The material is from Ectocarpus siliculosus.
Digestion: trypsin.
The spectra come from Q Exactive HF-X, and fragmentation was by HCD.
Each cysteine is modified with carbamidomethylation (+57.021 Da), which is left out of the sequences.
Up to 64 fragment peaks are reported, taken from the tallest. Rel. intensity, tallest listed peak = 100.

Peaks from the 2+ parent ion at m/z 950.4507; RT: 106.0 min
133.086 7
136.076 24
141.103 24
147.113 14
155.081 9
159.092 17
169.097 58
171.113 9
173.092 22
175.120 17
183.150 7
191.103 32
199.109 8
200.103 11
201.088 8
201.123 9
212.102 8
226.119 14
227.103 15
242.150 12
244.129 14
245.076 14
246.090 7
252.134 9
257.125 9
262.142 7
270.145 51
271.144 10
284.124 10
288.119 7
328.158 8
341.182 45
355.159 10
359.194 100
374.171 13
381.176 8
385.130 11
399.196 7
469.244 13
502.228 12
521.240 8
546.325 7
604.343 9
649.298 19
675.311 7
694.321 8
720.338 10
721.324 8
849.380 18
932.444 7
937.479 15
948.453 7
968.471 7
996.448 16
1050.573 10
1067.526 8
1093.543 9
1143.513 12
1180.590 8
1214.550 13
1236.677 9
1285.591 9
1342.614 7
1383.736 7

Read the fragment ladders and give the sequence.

From precursor m/z 950.4507 and charge 2+, the neutral mass comes to 1898.887 Da.

y ladder, read from the C-terminal end, beginning with water plus a proton (19.018):
y2 191.103: +172.085 = maybe A + T; order not shown
y3 262.142: +71.039 = A
y4 359.194: +97.052 = P
What is left from the last y ion to MH+: 1540.70 = a gap, left open

Reading from the N-terminal end, the b series starts at a proton (1.007):
b? 226.119: +225.112 = maybe P + Q; order not shown
b? 355.159: +129.040 = E
b? 502.228: +147.069 = F
b? 649.298: +147.070 = F
b? 720.338: +71.040 = A
b? 849.380: +129.042 = E
b? 996.448: +147.068 = F
b? 1143.513: +147.065 = F
b? 1214.550: +71.037 = A
b? 1285.591: +71.041 = A
b? 1342.614: +57.023 = G

Joining the ladders at b 1342.614 and y 359.194: 199.09 = maybe A + Q; order not shown

Together the steps give <gap 225.112>EFFAEFFAAG<gap 199.09>PA<gap 172.085>, with each open stretch written as its mass.

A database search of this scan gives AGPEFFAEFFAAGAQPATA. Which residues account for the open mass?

Gap 225.112 -> AGP (225.111)
Gap 199.09 -> AQ (199.096)
Gap 172.085 -> TA (172.085)
Peptide mass: 1898.884 Da (calculated).

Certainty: firm
Identified fragments: 359.194 (y(4)), 169.097 (internal PA), 270.145 (internal PAT), 341.182 (y(4)-H2O), 191.103 (y(2)), 141.103 (internal PA-CO), 173.092 (y(2)-H2O), 649.298 (b(6)), 849.380 (b(8)), 996.448 (b(9)), 227.103 (internal PE), 244.129 (y(3)-H2O), 226.119 (b(3)), 1214.550 (b(11)), 469.244 (y(5)-H2O), 374.171 (internal PEF), 502.228 (b(5)), 1143.513 (b(10)), 200.103 (internal AQ), 720.338 (b(7)), 284.124 (internal GPE), 355.159 (b(4)), 252.134 (internal PAT-H2O), 155.081 (internal GP), 257.125 (internal GAQ), 1285.591 (b(12)), 201.088 (internal AE), 721.324 (internal PEFFAE), 521.240 (internal PEFF), 199.109 (internal PE-CO), 262.142 (y(3)), 1342.614 (b(13))